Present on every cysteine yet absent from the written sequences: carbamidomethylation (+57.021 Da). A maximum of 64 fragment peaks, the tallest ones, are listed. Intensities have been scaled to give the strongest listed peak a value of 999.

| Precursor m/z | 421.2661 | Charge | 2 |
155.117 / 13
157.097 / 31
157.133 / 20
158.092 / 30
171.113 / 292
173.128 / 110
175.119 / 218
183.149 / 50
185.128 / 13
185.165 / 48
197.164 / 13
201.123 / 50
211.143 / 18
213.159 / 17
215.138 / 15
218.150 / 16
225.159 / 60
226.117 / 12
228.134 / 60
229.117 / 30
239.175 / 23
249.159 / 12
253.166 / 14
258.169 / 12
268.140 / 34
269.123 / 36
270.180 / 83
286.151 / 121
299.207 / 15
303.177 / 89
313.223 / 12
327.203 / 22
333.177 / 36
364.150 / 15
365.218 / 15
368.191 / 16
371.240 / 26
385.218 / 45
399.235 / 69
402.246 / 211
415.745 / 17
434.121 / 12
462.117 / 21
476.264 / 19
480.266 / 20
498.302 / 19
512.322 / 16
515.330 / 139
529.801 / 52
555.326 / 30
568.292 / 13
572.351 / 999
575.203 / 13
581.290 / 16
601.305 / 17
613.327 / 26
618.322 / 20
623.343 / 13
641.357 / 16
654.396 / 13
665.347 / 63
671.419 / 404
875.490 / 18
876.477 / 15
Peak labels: 175.119 [y1 +R]; 303.177 [y2 +Q]; 402.246 [y3 +V]; 515.330 [y4 +L]; 258.169 [y4^2]; 572.351 [y5 +G]; 671.419 [y6 +V]; 171.113 [b2 +GL]; 270.180 [b3 +V]; 327.203 [b4 +G]; 158.092 [y1-NH3]; 286.151 [y2-NH3]; 385.218 [y3-NH3]; 498.302 [y4-NH3]; 555.326 [y5-NH3]; 654.396 [y6-NH3]; 299.207 [a4]; 157.097 [internal-VG]; 185.165 [internal-LV-CO]; 213.159 [internal-LV]; 228.134 [internal-VQ]
Best hit: GLVGLVQR
Estimated confidence: very strong
Competing matches: nothing close
Molecular formula: C37H68N12O10
Calculated monoisotopic mass: 840.5181 Da
Error: -0.6 ppm
Backbone bonds with an ion: 6 of 7
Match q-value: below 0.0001
Stretches of unproven order: G1-L2
Probable co-eluting peptide: RLEVDASEFAK, 3+, precursor 422.22. Ions: 218.150 [y2]; 365.218 [y3]; 399.235 [b3]; 581.290 [y5]; 613.327 [b5]

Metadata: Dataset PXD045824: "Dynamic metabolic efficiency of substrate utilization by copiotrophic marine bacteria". Organisms in this study: Alteromonas macleodii and Ruegeria pomeroyi DSS-3. Sample conditions: strain: DSS-3; material: cells; medium: acetate. Digestion of the proteins employed trypsin. MS instrument: Orbitrap Fusion.